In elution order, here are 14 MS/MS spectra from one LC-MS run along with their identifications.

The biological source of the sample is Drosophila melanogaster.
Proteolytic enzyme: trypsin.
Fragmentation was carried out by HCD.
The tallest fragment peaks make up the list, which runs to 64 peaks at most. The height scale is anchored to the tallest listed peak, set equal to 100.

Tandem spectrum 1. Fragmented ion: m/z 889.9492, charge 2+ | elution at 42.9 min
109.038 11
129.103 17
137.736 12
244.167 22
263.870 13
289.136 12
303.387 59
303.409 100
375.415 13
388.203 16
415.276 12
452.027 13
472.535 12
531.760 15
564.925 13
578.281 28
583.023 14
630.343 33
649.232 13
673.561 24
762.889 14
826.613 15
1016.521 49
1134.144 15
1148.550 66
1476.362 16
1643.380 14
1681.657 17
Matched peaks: y5 at 578.28, y11 at 1148.55, b2 +KC[Carbamidomethyl] at 289.14, b3 +V at 388.20, b5 +NK at 630.34, y1-H2O at 129.10
ID: KC[Carbamidomethyl]VNKPGTSLDSSEQK isolated at M+1, 0.90
Elemental formula: C72H124N22O28S
Intensity explained: 26%
Observed mass: 1777.884 Da (M+1 peak)

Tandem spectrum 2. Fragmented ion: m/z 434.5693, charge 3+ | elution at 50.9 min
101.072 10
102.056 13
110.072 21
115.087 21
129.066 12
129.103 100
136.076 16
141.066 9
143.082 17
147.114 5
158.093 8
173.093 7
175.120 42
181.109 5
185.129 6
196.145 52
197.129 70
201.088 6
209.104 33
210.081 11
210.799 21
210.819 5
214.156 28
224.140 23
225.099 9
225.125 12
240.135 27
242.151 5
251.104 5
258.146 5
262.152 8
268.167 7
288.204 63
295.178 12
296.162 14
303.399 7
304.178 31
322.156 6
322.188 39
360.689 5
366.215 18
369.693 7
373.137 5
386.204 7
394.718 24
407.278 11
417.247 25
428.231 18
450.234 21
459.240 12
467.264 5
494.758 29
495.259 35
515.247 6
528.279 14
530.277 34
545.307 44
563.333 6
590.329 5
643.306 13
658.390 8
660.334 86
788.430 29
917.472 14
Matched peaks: y1 +R at 175.12, y2 +I at 288.20, y3 +E at 417.25, y4 +Q at 545.31, y5 +D at 660.33, y6 +K at 788.43, y6²⁺ at 394.72, y7 +E at 917.47, y7²⁺ at 459.24, y8²⁺ +A at 494.76, y9²⁺ +A at 530.28, b2 +QL at 242.15, y1-NH3 at 158.09, y4-NH3 at 528.28, y5-NH3 at 643.31, y5-NH3²⁺ at 322.16, y6-NH3²⁺ at 386.20, y7-H2O²⁺ at 450.23, b2-H2O at 224.14, b2-NH3 at 225.13, b3-H2O at 295.18, b3-NH3 at 296.16, b4-H2O at 366.22, b5-H2O at 495.26, b7-H2O²⁺ at 369.69, a1 at 101.07, a2 at 214.16, parent-H2O³⁺ at 428.23, internal-AA-CO at 115.09, internal-AA at 143.08, internal-AE-CO at 173.09, internal-LA at 185.13, internal-AE at 201.09, internal-EK-H2O at 240.14, internal-EK at 258.15, internal-DQE at 373.14, immonium E at 102.06
ID: QLAAEKDQEIR isolated at M+1, 0.99
Elemental formula: C54H93N17O20
Intensity explained: 60%
Observed mass: 1300.686 Da (M+1 peak)

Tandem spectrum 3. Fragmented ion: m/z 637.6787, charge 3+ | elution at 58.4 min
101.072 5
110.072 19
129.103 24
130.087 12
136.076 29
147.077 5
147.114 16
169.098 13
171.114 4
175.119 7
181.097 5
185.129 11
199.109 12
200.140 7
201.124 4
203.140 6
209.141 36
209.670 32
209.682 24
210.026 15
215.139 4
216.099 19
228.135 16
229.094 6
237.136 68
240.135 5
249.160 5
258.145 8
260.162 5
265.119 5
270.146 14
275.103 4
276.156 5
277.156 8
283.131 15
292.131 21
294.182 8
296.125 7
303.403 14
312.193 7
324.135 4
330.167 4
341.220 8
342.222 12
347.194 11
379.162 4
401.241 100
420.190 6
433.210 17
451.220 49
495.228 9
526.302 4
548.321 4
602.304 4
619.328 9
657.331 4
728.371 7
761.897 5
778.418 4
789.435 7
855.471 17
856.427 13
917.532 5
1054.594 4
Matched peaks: y1 +K at 147.11, y2 +E at 276.16, y7 at 789.44, y8 +K at 917.53, y9 +H at 1054.59, b6 at 657.33, b7 +A at 728.37, b8 +Q at 856.43, y1-H2O at 129.10, y1-NH3 at 130.09, y2-H2O at 258.15, a1 at 101.07, immonium H at 110.07
ID: QRADSVAQHKDITALEK isolated at M+1, 0.90
Elemental formula: C80H136N26O28
Intensity explained: 15%
Observed mass: 1910.014 Da (M+1 peak)

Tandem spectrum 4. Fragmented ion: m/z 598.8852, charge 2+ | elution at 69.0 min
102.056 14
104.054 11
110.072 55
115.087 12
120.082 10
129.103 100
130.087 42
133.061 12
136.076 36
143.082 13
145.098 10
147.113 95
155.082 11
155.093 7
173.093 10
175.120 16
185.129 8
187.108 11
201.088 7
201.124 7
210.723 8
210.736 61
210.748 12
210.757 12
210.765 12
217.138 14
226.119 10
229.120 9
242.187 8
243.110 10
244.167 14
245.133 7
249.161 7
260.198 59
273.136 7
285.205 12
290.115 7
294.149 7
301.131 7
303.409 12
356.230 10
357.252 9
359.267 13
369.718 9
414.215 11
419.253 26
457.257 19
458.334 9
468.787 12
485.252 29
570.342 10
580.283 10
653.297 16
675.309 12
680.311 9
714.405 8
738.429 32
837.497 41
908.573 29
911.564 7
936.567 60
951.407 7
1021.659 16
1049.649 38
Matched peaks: y1 +K at 147.11, y2 +L at 260.20, y3 +V at 359.27, y4 +V at 458.33, y8 at 911.56, b2 +KR at 285.21, b6 at 738.43, b6²⁺ at 369.72, b7 +V at 837.50, b7²⁺ at 419.25, b8 +V at 936.57, b8²⁺ at 468.79, b9 +L at 1049.65, y1-H2O at 129.10, y1-NH3 at 130.09, y2-H2O at 242.19, a8 at 908.57, a9 at 1021.66, immonium E at 102.06
ID: KRPNIEVVLK isolated at M+1, 0.99
Elemental formula: C54H98N16O14
Intensity explained: 51%
Observed mass: 1195.756 Da (M+1 peak)

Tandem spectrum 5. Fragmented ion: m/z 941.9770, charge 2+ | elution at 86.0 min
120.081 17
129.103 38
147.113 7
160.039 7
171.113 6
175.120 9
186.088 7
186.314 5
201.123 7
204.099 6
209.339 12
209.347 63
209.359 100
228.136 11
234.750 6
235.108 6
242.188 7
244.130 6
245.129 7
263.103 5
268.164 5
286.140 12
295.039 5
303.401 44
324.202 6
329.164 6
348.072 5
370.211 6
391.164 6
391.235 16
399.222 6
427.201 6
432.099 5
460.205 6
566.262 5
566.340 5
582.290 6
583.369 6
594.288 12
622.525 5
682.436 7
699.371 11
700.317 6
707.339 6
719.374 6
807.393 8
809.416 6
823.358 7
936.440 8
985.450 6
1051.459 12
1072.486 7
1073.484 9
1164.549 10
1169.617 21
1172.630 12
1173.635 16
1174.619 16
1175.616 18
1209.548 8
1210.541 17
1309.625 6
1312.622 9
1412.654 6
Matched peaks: y1 +R at 175.12, y6 at 594.29, y8 +ND at 823.36, y9 +I at 936.44, y10 +D at 1051.46, y11 +L at 1164.55, y13 +TF at 1412.65, b2 +LK at 242.19, b10 at 1173.64, y2-NH3 at 245.13, y9-NH3²⁺ at 460.21, immonium F at 120.08
ID: LKNNTFLDINDGSTSSR isolated at M+1, 0.85; or LKNN[Deamidated]TFLDINDGSTSSR, 0.05
Elemental formula: C78H128N24O30
Intensity explained: 16%
Observed mass: 1881.939 Da (M+1 peak)

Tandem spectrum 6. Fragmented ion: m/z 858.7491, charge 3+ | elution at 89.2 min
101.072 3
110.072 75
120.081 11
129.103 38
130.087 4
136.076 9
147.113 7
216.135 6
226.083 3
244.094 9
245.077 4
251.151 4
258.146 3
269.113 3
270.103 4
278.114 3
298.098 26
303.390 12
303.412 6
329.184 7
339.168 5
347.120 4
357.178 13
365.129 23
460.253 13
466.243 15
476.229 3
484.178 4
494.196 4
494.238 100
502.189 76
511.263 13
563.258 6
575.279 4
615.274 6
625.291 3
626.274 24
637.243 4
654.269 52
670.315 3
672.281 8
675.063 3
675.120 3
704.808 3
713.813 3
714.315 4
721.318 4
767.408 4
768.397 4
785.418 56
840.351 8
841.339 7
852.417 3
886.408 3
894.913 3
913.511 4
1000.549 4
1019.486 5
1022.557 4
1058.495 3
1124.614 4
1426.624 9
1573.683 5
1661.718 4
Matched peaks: y1 +K at 147.11, y4 +GQQ at 460.25, y5 +D at 575.28, y7 +PL at 785.42, y8 +K at 913.51, y9 +S at 1000.55, b2 +ED at 245.08, b8 at 1019.49, b11 +EYD at 1426.62, b11²⁺ at 713.81, b12 +F at 1573.68, b14²⁺ +SK at 894.91, y1-H2O at 129.10, y1-NH3 at 130.09, y2-NH3 at 258.15, y7-H2O at 767.41, y7-NH3 at 768.40, b11-H2O²⁺ at 704.81, b14-NH3²⁺ at 886.41, parent-H2O³⁺ at 852.42, immonium Q at 101.07, immonium F at 120.08, immonium Y at 136.08, b11²⁺ 13C at 714.32
ID: EDFKVREDEYDFSKPLDGQQK isolated at M+1, 0.90
Elemental formula: C113H169N29O40
Intensity explained: 27%
Observed mass: 2573.225 Da (M+1 peak)

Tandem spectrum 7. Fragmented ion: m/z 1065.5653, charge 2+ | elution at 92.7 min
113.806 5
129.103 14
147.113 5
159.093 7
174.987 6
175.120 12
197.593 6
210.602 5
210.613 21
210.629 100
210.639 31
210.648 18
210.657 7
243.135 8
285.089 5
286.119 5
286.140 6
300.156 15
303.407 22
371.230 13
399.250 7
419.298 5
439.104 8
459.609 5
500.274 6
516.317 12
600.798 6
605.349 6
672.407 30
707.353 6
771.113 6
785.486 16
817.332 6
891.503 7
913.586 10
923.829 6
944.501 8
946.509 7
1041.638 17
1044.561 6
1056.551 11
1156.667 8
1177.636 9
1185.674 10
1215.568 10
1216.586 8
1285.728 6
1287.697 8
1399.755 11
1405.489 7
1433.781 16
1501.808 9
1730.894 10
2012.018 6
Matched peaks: y1 +R at 175.12, y4 +EIV at 516.32, y6 +GV at 672.41, y7 +L at 785.49, y8 +K at 913.59, y9 +Q at 1041.64, y10 +D at 1156.67, y11 +E at 1285.73, y12 +N at 1399.76, y15 +ETT at 1730.89, b2 +LE at 243.14, b3 +G at 300.16, parent-NH3²⁺ at 1056.55, internal-EGV at 286.14
ID: LEGVETTNEDQKLGVEIVR isolated at M+1, 0.99
Elemental formula: C90H153N25O34
Intensity explained: 28%
Observed mass: 2129.116 Da (M+1 peak)

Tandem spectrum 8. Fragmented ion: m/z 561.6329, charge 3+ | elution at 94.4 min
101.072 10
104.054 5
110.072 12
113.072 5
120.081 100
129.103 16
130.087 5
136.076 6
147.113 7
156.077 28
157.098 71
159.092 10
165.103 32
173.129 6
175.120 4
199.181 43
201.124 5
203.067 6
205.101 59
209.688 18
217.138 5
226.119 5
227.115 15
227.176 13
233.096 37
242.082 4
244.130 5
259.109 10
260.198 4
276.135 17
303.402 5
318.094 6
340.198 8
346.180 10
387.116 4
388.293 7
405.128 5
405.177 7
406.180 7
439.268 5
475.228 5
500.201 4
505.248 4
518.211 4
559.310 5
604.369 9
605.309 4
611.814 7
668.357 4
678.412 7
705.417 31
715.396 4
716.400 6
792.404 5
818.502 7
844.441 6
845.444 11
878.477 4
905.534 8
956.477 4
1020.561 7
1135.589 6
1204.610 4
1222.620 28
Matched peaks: y1 +K at 147.11, y2 +L at 260.20, y3 +K at 388.29, y5 +TD at 604.37, y6 +T at 705.42, y7 +I at 818.50, y8 +S at 905.53, y9 +D at 1020.56, y10 +D at 1135.59, y11 +S at 1222.62, y11²⁺ at 611.81, y12²⁺ +I at 668.36, b2 +TM at 233.10, b3 +L at 346.18, y1-H2O at 129.10, y1-NH3 at 130.09, y11-H2O at 1204.61, a2 at 205.10, internal-SDD at 318.09, internal-SDDS at 405.13, immonium M at 104.05
ID: TMLISDDSITTDKLK isolated at M+2, 0.99
Elemental formula: C71H125N17O27S
Intensity explained: 34%
Observed mass: 1681.877 Da (M+2 peak)

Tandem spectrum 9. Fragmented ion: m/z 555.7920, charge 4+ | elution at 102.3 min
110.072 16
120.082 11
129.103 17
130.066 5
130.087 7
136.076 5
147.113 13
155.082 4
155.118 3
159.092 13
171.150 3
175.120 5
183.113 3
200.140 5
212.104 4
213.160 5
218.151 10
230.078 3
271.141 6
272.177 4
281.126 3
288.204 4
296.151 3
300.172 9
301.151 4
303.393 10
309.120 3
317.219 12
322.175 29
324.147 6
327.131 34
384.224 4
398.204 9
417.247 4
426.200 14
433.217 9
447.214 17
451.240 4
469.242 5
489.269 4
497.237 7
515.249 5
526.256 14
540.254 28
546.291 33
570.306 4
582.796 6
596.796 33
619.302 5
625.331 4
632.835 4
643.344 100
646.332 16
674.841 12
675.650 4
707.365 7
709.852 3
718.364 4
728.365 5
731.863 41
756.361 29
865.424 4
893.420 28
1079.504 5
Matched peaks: y1 +K at 147.11, y2 +A at 218.15, y3 +V at 317.22, y5 +GD at 489.27, y6 +G at 546.29, y7 +P at 643.34, y7²⁺ at 322.18, b3 +FRE at 433.22, b4 +W at 619.30, b5 +H at 756.36, b6 +H at 893.42, b6²⁺ at 447.21, b7 +W at 1079.50, b7²⁺ at 540.25, b8²⁺ +L at 596.80, b9²⁺ +V at 646.33, b10²⁺ +G at 674.84, b11²⁺ +N at 731.86, y1-H2O at 129.10, y1-NH3 at 130.09, y2-H2O at 200.14, y7-H2O at 625.33, b4-H2O²⁺ at 301.15, a5 at 728.37, a6 at 865.42, internal-PG at 155.08, internal-PGG at 212.10, internal-LV at 213.16, internal-GGD at 230.08, internal-VGN at 271.14, internal-WL-CO at 272.18, internal-WH-CO at 296.15, internal-WL at 300.17, internal-WH at 324.15, internal-PGGD at 327.13, internal-LVGN at 384.22, internal-PGGDV at 426.20, internal-PGGDVA at 497.24, immonium H at 110.07, immonium F at 120.08, immonium W at 159.09
ID: FREWHHWLVGNIPGGDVAK isolated at M+2, 0.99
Elemental formula: C104H148N30O25
Intensity explained: 84%
Observed mass: 2219.139 Da (M+2 peak)

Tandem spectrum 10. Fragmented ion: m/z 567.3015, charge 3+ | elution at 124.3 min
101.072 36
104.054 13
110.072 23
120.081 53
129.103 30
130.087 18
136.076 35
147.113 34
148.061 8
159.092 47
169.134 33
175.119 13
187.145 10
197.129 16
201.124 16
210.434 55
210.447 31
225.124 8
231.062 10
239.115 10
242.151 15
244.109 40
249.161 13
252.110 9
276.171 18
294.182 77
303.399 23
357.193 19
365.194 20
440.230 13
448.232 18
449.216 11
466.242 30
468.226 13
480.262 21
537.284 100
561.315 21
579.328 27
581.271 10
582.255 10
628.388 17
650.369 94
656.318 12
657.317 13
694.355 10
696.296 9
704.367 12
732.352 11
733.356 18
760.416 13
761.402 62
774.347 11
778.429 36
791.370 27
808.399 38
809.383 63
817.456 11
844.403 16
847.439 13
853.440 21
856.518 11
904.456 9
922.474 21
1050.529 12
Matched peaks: y1 +K at 147.11, y2 +F at 294.18, y3 +W at 480.26, y4 +G at 537.28, y5 +I at 650.37, y6 +Q at 778.43, b3 +LNH at 365.19, b4 +T at 466.24, b5 +L at 579.33, b6 +N[Deamidated] at 694.36, b7 +D at 809.38, b8 +L at 922.47, b9 +Q at 1050.53, y1-H2O at 129.10, y1-NH3 at 130.09, y2-H2O at 276.17, y6-NH3 at 761.40, b4-H2O at 448.23, b4-NH3 at 449.22, b5-H2O at 561.32, b7-H2O at 791.37, b8-H2O at 904.46, internal-N[Deamidated]D at 231.06, internal-HT at 239.12, internal-LQ at 242.15, internal-GW at 244.11, internal-NH at 252.11, internal-IGW at 357.19, immonium Q at 101.07, immonium H at 110.07, immonium F at 120.08, immonium W at 159.09
ID: LNHTLN[Deamidated]DLQIGWFK, 0.99
Elemental formula: C79H118N20O22
Intensity explained: 65%
Observed mass: 1698.883 Da

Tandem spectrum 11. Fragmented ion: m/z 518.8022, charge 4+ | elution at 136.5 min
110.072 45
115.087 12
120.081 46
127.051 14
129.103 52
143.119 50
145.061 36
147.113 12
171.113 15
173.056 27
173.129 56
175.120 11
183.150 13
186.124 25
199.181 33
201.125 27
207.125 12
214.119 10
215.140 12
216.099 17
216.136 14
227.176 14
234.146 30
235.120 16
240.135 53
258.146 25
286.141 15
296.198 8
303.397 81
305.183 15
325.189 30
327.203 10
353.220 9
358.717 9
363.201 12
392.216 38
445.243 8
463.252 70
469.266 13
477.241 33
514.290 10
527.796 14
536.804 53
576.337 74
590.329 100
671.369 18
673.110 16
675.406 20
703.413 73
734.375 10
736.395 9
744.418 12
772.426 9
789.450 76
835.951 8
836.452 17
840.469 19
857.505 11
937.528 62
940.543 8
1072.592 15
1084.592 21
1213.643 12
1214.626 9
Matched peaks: y1 +K at 147.11, y2 +S at 234.15, y3 +A at 305.18, y4 +S at 392.22, y5 +A at 463.25, y6 +L at 576.34, y7 +V at 675.41, y8 +N at 789.45, b6 at 744.42, b7 +L at 857.51, b9 +TN at 1072.59, b9²⁺ at 536.80, y1-H2O at 129.10, y2-H2O at 216.14, y5-H2O at 445.24, y8-NH3 at 772.43, b8-H2O at 940.54, b9-H2O²⁺ at 527.80, parent-NH3⁴⁺ at 514.29, internal-NPL at 325.19, internal-LNV at 327.20, immonium H at 110.07, immonium F at 120.08
ID: AKHFFLLTNPLNVLASASK isolated at M+1, 0.99
Elemental formula: C97H155N25O25
Intensity explained: 39%
Observed mass: 2071.180 Da (M+1 peak)

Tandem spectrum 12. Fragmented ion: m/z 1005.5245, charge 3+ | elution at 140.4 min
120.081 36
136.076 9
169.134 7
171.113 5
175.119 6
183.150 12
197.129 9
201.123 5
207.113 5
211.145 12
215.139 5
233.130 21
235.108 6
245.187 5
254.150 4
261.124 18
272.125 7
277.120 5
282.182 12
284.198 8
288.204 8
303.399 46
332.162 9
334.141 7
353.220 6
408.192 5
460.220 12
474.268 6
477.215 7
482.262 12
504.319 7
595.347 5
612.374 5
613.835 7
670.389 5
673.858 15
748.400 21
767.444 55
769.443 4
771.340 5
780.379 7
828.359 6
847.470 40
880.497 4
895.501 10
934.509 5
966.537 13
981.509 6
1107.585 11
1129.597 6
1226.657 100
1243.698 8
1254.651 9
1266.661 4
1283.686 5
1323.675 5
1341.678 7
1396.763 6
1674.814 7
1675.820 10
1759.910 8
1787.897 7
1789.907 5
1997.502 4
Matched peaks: y1 +R at 175.12, y2 +L at 288.20, y4 +GE at 474.27, y6 +PV at 670.39, y7 +P at 767.44, y8 +Q at 895.50, y9 +A at 966.54, y10 +Y at 1129.60, y11 +P at 1226.66, y11²⁺ at 613.84, y13 +GI at 1396.76, y16 +SFE at 1759.91, b6 at 748.40, b7 +V at 847.47, b9 +PY at 1107.59, b10 +F at 1254.65, b11 +S at 1341.68, b14 +FEG at 1674.81, b15 +I at 1787.90, b11-H2O at 1323.68, internal-VP-CO at 169.13, internal-GI at 171.11, internal-IP-CO at 183.15, internal-VP at 197.13, internal-LS at 201.12, internal-FS-CO at 207.11, internal-IP at 211.15, internal-PY-CO at 233.13, internal-FS at 235.11, internal-PVG at 254.15, internal-PY at 261.12, internal-FE at 277.12, internal-PYA at 332.16, internal-FEG at 334.14, internal-PYF at 408.19, internal-PYAQ at 460.22, internal-PYFSFE at 771.34, immonium F at 120.08, immonium Y at 136.08, b14 13C at 1675.82
ID: RLSLYDVPYFSFEGIPYAQPPVGELR isolated at M+1, 0.99
Elemental formula: C143H209N33O39
Intensity explained: 73%
Observed mass: 3013.552 Da (M+1 peak)

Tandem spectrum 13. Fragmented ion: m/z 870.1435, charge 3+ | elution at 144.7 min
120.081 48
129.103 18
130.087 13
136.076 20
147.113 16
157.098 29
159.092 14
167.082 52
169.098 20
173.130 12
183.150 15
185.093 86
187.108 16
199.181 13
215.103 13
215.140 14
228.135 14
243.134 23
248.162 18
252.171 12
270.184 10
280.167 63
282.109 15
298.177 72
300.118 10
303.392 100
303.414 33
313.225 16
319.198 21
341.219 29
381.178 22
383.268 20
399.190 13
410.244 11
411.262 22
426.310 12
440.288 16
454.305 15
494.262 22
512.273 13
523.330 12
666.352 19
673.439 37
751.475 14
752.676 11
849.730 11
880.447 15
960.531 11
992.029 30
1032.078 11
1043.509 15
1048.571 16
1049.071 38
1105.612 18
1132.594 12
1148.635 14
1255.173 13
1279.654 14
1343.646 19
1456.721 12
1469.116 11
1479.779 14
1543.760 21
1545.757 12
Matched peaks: y1 +K at 147.11, y2 +T at 248.16, y3 +A at 319.20, y6 +M[Oxidation]SI at 666.35, y8 +VD at 880.45, y9 +Y at 1043.51, y12 +GDK at 1343.65, y14 +SI at 1543.76, y19²⁺ at 992.03, y20²⁺ +I at 1048.57, y22²⁺ +SI at 1148.64, b2 +VD at 215.10, b4 +PS at 399.19, b5 +I at 512.27, y1-H2O at 129.10, y1-NH3 at 130.09, y12-CH4SO at 1279.65, y14-CH4SO at 1479.78, b4-H2O at 381.18, b5-H2O at 494.26, a2 at 187.11, internal-IGG at 228.14, internal-PSI-H2O at 280.17, internal-DPS-H2O at 282.11, internal-PSI at 298.18, internal-DPS at 300.12, internal-IIGG at 341.22, internal-GLIV at 383.27, internal-PSII at 411.26, immonium Y at 136.08, y20²⁺ 13C at 1049.07
ID: VDPSIIGGLIVSIGDKYVDM[Oxidation]SIATK isolated at M+1, 0.99
Elemental formula: C116H195N27O38S
Intensity explained: 47%
Observed mass: 2607.409 Da (M+1 peak)

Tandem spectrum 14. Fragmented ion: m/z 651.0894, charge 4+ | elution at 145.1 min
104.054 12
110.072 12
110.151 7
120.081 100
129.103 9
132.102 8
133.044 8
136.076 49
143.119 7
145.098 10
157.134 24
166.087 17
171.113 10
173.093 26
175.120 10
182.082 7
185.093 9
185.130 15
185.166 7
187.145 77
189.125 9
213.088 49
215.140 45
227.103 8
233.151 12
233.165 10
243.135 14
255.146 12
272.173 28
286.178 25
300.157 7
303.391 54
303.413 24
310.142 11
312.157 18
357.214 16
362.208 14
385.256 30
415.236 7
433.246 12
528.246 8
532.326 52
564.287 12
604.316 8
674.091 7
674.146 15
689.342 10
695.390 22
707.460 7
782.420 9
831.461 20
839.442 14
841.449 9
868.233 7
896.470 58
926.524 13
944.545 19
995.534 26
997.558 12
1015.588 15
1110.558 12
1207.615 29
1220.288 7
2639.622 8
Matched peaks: y1 +R at 175.12, y2 +P at 272.17, y3 +L at 385.26, y4 +F at 532.33, y5 +Y at 695.39, y6 +S at 782.42, y7 +G at 839.44, y8 +G at 896.47, y9 +V at 995.53, y10 +D at 1110.56, y11 +P at 1207.62, y11²⁺ at 604.32, b2 +TL at 215.14, b3 +F at 362.21, b4 +A at 433.25, b5 +M at 564.29, y2-NH3 at 255.15, b4-H2O at 415.24, a2 at 187.15, internal-IG-CO at 143.12, internal-TA-CO at 145.10, internal-AI-CO at 157.13, internal-IG at 171.11, internal-TA at 173.09, internal-PD-CO at 185.09, internal-AI at 185.13, internal-PD at 213.09, internal-PE at 227.10, internal-TAI at 286.18, internal-PDV at 312.16, immonium M at 104.05, immonium F at 120.08, immonium Y at 136.08
ID: TLFAMPETAIGLFPDVGGSYFLPR isolated at M+2, 0.99
Elemental formula: C123H183N27O33S
Intensity explained: 68%
Observed mass: 2600.328 Da (M+2 peak)